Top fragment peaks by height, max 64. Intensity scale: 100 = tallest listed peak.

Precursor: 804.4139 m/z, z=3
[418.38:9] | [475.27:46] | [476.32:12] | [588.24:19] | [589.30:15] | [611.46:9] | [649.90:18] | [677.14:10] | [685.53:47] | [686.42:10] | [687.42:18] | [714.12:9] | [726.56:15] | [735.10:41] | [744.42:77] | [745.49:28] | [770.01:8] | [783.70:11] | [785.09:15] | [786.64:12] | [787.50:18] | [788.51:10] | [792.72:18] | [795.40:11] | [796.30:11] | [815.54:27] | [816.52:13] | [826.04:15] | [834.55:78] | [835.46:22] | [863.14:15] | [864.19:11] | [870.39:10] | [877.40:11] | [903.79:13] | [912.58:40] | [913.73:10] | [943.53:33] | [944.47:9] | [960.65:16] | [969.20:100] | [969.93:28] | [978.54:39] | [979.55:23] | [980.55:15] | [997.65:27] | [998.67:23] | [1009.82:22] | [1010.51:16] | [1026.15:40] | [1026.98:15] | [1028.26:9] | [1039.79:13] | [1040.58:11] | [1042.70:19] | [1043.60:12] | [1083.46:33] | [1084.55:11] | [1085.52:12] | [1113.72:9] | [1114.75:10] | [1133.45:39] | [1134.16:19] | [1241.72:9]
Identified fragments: y4 = 418.38 | y5 = 475.27 | y5 M+1 = 476.32 | y6 = 588.24 | b13++ = 649.90 | b14++ = 685.53 | y7 = 687.42 | b15++ = 735.10 | y8 = 744.42 | y8 M+1 = 745.49 | y9 = 815.54 | y9 M+1 = 816.52 | b17++ = 834.55 | b18++ or y19-H2O++ = 863.14 | b19++ = 912.58 | y10 = 943.53 | y10 M+1 = 944.47 | b20++ = 969.20 | b21++ = 997.65 | b22++ = 1026.15 | y11 = 1042.70 | y11 M+1 = 1043.60 | b23++ = 1083.46 | y12 = 1113.72 | b24++ = 1133.45 | y14 = 1241.72
Proposed peptides: {"KDVNPDEAVAMGAAVQAGVLGGDVK": 0.99}
Modified residues: none
Chemical formula: C102H171N29O36S
Precursor mass error: +1.5 ppm
Share of listed intensity explained: 60%
Bond coverage: 13 of 24
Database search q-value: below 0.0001
Precursor neutral mass: 2410.220 Da
Order not fixed by the main ion series: K1-M11, G12-A13

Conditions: Organisms in this study: Bathymodiolus thermophilus and Bathymodiolus azoricus. Experimental condition: material: gill tissue. Digestion of the proteins employed trypsin. MS2 resolution: low (0.5 m/z tolerance).